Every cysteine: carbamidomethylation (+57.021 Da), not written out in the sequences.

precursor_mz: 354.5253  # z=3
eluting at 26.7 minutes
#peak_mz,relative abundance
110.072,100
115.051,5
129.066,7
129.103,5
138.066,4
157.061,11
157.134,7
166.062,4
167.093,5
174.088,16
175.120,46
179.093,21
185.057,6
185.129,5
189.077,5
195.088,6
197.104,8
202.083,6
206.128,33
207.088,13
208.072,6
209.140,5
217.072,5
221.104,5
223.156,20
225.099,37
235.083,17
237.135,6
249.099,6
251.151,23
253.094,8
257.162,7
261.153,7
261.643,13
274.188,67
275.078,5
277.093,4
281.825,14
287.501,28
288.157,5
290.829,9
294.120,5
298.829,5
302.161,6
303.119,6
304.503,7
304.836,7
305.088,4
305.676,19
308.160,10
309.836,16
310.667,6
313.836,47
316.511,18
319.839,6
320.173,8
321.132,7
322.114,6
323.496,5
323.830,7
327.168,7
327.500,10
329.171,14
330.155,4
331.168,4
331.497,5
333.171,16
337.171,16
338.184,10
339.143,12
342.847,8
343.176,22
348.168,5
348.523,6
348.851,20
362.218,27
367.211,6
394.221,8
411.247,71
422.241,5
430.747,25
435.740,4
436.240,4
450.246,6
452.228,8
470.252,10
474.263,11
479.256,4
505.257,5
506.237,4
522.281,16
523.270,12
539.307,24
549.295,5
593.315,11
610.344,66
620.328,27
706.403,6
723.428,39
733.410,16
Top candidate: NSHLAQHVR
Est. probability: 99%
Chemical formula: C44H72N18O13 | Calculated mass: 1060.5526 Da | Error: +1.4 ppm | Bond coverage: 8 of 8 | From protein: Zinc finger and SCAN domain-containing protein 26 (ZSCAN26, Q16670) | Position in protein: 434-442 | Species: Homo sapiens | Residues the ladder does not order: none
Assignments: 110.07 imm. H, 411.25 y3, 274.19 y2, 610.34 y5, 175.12 y1, 723.43 y6, 225.10 int SH, 206.13 y3^2+, 287.50 y7^3+, 362.22 y6^2+, 430.75 y7^2+, 539.31 y4, 251.15 int HL, 223.16 int HL-CO, 348.85 prec-NH3^3+, 305.68 y5^2+, 316.51 y8^3+, 522.28 y4-NH3, 174.09 a2, 261.64 y4-NH3^2+, 207.09 int SH-H2O, 339.14 b3, 474.26 y8^2+, 593.32 y5-NH3, 338.18 int SHL, 320.17 int SHL-H2O, 452.23 b4, 394.22 y3-NH3, 197.10 int SH-CO, 157.13 int LA-CO, 321.13 b3-H2O, 257.16 y2-NH3, 237.14 int HV, 706.40 y6-NH3, 450.25 int HLAQ, 185.06 b2-NH3, 348.52 prec-H2O^3+, 202.08 b2, 322.11 b3-NH3, 505.26 b5-H2O, 209.14 int HV-CO, 185.13 int LA, 506.24 b5-NH3

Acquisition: The analysed material came from Homo sapiens. How were the ions fragmented? By HCD.